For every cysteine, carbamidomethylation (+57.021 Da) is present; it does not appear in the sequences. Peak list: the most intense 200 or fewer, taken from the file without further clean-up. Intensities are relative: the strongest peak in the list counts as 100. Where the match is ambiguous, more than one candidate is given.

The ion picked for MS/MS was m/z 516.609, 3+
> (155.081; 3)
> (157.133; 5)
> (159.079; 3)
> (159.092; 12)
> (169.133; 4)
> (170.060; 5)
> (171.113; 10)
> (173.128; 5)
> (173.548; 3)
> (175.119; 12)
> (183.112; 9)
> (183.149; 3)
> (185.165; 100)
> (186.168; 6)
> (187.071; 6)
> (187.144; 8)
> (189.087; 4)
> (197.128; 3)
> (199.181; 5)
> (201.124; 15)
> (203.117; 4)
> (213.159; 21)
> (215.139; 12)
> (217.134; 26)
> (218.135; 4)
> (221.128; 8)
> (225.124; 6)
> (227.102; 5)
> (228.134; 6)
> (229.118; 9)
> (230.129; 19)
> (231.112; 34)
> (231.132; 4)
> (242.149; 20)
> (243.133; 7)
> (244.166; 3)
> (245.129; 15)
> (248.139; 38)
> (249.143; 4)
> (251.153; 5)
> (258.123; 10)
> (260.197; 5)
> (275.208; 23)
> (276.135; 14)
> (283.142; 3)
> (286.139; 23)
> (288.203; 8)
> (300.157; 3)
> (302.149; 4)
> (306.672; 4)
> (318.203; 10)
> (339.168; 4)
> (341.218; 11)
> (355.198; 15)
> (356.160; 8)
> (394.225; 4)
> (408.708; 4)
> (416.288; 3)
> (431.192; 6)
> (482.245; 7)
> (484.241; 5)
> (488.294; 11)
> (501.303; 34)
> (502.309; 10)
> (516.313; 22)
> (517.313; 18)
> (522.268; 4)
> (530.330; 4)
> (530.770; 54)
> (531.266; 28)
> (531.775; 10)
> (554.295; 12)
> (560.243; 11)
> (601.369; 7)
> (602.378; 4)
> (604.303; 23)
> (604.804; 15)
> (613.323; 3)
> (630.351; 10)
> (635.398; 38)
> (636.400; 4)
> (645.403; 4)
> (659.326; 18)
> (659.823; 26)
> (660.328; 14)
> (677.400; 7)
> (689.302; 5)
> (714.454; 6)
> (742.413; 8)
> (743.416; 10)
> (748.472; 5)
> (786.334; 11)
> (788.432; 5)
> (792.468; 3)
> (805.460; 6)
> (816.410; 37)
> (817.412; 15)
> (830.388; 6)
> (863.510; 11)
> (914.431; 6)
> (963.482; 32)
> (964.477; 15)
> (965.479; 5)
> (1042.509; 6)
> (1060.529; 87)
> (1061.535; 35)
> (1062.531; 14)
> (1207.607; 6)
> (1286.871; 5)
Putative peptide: VIQFPFGEEPEKK
Chance of being right: 0.99
Other possibilities: n/a
Modifications: none
Elemental formula: C73H110N16O21
Calculated mass: 1546.8031 Da
Intensity explained: 59%
Bonds covered: 8 of 12
From protein: Uncharacterized protein aq_1356 (aq_1356, O67369)
Protein positions: 4-16
Measured neutral mass: 1546.805 Da
Residues whose order the peaks leave open: V1-I2, G7-E8, P10-E11
Annotated peaks: y2 = 275.208, y4 = 501.303, y4(2+) = 251.153, y5 = 630.351, y7 = 816.410, y7(2+) = 408.708, y8 = 963.482, y8(2+) = 482.245, y9 = 1060.529, y9(2+) = 530.770, y10 = 1207.607, y10(2+) = 604.303, b2 = 213.159, b3 = 341.218, b4 = 488.294, y4-H2O(2+) = 242.149, y5-NH3 = 613.323, y5-H2O(2+) = 306.672, y9-H2O = 1042.509, y11-H2O(2+) = 659.326, y11-NH3(2+) = 659.823, a2 = 185.165, internal GE = 187.071, internal FP-CO = 217.134, internal EP = 227.102, internal FP = 245.129, internal QF-CO = 248.139, internal QF = 276.135, internal PFG = 302.149, internal PEK = 355.198, internal PFGE = 431.192, internal EPEK = 484.241, a2 13C = 186.168, internal FP-CO 13C = 218.135, internal QF-CO 13C = 249.143, y4 13C = 502.309, y10(2+) 13C = 604.804, y11-NH3(2+) 13C = 660.328, y7 13C = 817.412, y8 13C = 964.477, y8 13C2 = 965.479, y9 13C = 1061.535, y9 13C2 = 1062.531

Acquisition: The sample was obtained from Aquifex aeolicus. The sample: strain: VF5; material: cells; medium: SME mineral medium with thiosulfate under H2/CO2; time: late exponential phase; extract: total protein extract (5% SDS), S-Trap digestion. Proteolytic enzyme: trypsin. Note that the data were acquired on Q Exactive with HCD fragmentation.